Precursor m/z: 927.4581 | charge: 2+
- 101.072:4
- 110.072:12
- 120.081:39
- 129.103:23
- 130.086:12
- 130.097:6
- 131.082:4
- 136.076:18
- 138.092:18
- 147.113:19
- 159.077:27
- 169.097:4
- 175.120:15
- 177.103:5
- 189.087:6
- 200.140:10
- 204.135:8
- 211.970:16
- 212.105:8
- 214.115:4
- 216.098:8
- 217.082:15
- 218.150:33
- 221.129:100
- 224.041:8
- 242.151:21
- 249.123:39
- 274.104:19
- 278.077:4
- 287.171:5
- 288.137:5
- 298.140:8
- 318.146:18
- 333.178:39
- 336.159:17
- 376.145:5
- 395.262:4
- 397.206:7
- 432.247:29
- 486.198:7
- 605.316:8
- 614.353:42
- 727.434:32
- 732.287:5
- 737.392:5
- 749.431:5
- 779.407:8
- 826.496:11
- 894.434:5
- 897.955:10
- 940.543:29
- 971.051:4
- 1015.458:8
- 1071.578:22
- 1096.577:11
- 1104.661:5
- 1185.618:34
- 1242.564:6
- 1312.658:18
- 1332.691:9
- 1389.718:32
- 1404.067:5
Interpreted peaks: 333.178 -> y3 | 1389.718 -> y12 | 432.247 -> y4 | 129.103 -> y1-H2O | 147.113 -> y1 | 318.146 -> b2 | 130.086 -> y1-NH3 | 204.135 -> y2
Leading candidate: (+42.01)-M(+15.99)KM(+15.99)DELEKVMIVEGK (prob. 0.85)
Modifications: acetylation on the N-terminus, oxidation on M1 and oxidation on M3
Molecular formula: C78H136N18O27S3
Monoisotopic mass: 1852.8984 Da
Precursor error: +1.7 ppm
Bond coverage: 6 of 14
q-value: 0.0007
Protein match: Uncharacterized protein YusF (yusF, O32172)
Protein positions: 25-39
Species: Bacillus subtilis
Measured neutral mass: 1852.902 Da
Residues whose order the peaks leave open: M1-K2, D4-I11

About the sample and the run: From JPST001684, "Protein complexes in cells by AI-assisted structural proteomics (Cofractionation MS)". Source organism: Bacillus subtilis subsp. subtilis str. 168. Experimental condition: strain: 168. The protein sample was treated with trypsin for digestion. Instrument for these spectra: Q Exactive.